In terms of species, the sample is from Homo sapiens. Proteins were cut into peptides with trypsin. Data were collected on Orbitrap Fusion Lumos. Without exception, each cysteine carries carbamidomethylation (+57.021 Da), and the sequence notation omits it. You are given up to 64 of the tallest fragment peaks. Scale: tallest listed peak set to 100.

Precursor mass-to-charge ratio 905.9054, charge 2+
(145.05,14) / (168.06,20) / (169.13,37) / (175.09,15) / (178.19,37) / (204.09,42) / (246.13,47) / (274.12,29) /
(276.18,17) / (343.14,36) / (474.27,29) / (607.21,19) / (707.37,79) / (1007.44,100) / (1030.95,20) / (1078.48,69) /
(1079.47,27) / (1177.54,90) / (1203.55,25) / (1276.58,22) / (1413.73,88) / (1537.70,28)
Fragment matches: {"246.13": "a2", "274.12": "b2", "1007.44": "y8", "1078.48": "y9", "1177.54": "y10", "1537.70": "y13"}
Suggested sequence: CICTVVAPQQTMCSR
Conf.: 0.90
Mass error: -1.7 ppm
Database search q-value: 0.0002
Source protein: Noelin (OLFM1, Q99784)
Protein positions: 73-87
Precursor neutral mass: 1809.796 Da